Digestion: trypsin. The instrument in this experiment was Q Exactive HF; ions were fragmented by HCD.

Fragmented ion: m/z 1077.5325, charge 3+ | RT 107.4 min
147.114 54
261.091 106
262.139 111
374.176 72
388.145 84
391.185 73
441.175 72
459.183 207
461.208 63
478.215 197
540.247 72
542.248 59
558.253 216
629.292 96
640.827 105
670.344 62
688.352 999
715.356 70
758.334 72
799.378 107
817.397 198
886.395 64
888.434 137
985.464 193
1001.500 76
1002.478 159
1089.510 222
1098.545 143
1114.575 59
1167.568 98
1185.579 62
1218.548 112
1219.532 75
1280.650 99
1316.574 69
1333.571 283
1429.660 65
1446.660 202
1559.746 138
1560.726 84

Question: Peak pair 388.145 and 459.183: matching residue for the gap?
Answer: The gap amounts to 71.038; the matching residue is alanine (A) at residue mass 71.037.

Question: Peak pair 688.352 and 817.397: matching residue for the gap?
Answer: The interval measures 129.045 and matches glutamate (E), residue mass 129.043.

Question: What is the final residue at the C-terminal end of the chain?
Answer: Lysine, symbol K.

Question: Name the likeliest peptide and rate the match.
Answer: DSGGAAVAEQVLSIMEIILDESNAEPLSEDK, probability 99%

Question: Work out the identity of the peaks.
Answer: y1 at 147.114, int ME at 261.091, y2 at 262.139, int IME at 374.176, b5 at 388.145, y3 at 391.185, b6-H2O at 441.175, b6 at 459.183, int SIME at 461.208, y4 at 478.215, b7-H2O at 540.247, int PLSED at 542.248, b7 at 558.253, b8 at 629.292, y6-H2O at 670.344, y6 at 688.352, b9 at 758.334, y7-H2O at 799.378, y7 at 817.397, b10 at 886.395, y8 at 888.434, b11 at 985.464, y9 at 1002.478, y10 at 1089.510, b12 at 1098.545, b13-H2O at 1167.568, b13 at 1185.579, y11 at 1218.548, b14-H2O at 1280.650, y12 at 1333.571, y13 at 1446.660, y14 at 1559.746

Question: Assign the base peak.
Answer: For m/z 688.352, the assignment is y6: the last 6 residues (PLSEDK), charge 1+.

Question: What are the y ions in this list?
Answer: y1, y2, y3, y4, y6, y7, y8, y9, y10, y11, y12, y13 and y14.

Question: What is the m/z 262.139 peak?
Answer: You are looking at y2 at m/z 262.139, which corresponds to the last 2 residues (DK), charge 1+.